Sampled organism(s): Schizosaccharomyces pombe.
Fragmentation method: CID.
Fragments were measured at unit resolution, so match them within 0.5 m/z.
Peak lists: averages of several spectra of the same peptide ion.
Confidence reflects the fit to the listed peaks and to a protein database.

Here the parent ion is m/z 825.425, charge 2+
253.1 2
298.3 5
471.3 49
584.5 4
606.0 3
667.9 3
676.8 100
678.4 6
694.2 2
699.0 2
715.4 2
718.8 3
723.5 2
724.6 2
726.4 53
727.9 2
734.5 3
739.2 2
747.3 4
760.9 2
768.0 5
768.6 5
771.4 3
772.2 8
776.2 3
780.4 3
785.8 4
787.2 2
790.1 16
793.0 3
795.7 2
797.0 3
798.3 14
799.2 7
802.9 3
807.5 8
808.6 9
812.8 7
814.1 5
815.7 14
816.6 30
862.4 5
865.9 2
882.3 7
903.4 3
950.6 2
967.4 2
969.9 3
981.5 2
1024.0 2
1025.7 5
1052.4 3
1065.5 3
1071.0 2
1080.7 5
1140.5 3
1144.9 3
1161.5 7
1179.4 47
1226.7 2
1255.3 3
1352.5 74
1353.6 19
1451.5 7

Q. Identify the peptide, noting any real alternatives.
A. VVVPDDYDYIPLNK
Certainty: 99%

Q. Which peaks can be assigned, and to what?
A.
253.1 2 ?
298.3 5 b3
471.3 49 y4
584.5 4 y5
606.0 3 ?
667.9 3 ?
676.8 100 y11^2
678.4 6 ?
694.2 2 ?
699.0 2 ?
715.4 2 ?
718.8 3 ?
723.5 2 ?
724.6 2 ?
726.4 53 y12^2
727.9 2 ?
734.5 3 ?
739.2 2 ?
747.3 4 y6
760.9 2 ?
768.0 5 ?
768.6 5 ?
771.4 3 ?
772.2 8 ?
776.2 3 ?
780.4 3 ?
785.8 4 ?
787.2 2 ?
790.1 16 ?
793.0 3 ?
795.7 2 ?
797.0 3 ?
798.3 14 ?
799.2 7 ?
802.9 3 ?
807.5 8 ?
808.6 9 ?
812.8 7 ?
814.1 5 ?
815.7 14 ?
816.6 30 parent-H2O^2
862.4 5 y7
865.9 2 ?
882.3 7 ?
903.4 3 b8
950.6 2 ?
967.4 2 ?
969.9 3 ?
981.5 2 ?
1024.0 2 ?
1025.7 5 ?
1052.4 3 ?
1065.5 3 ?
1071.0 2 ?
1080.7 5 ?
1140.5 3 y9
1144.9 3 ?
1161.5 7 b10-H2O
1179.4 47 b10
1226.7 2 ?
1255.3 3 ?
1352.5 74 y11
1353.6 19 y11 13C
1451.5 7 y12

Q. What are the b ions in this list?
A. b3, b8 and b10.